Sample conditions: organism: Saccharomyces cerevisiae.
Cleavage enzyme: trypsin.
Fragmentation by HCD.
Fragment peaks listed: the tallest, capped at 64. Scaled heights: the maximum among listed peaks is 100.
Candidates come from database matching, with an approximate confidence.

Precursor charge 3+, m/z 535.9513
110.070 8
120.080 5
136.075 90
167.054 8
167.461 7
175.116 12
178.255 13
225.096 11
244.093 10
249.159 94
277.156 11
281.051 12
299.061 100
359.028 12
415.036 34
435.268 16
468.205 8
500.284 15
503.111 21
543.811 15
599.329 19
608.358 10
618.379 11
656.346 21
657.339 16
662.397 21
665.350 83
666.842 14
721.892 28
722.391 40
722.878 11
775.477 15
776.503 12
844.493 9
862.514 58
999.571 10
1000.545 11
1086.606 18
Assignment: YIDQSHSLNLFLR
Chance of being right: 99%
Modifications: none
Theoretical neutral mass: 1604.8311 Da
Precursor error: +0.6 ppm
Share of listed intensity explained: 67%
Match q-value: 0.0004
Precursor neutral mass: 1604.832 Da
Cleavage: one end was not made by the enzyme
Residues the ladder does not order: D3-Q4, N9-L10, F11-L12
Fragment matches:
175.116	y(1)
435.268	y(3)
662.397	y(5)
775.477	y(6)
862.514	y(7)
999.571	y(8)
500.284	y(8)++
1086.606	y(9)
543.811	y(9)++
665.350	y(11)++
721.892	y(12)++
277.156	b(2)
844.493	y(7)-H2O
599.329	y(10)-NH3++
656.346	y(11)-H2O++
249.159	a(2)
225.096	SH internal
244.093	DQ internal
110.070	H immonium
120.080	F immonium
136.075	Y immonium
722.391	y(12)++ isotope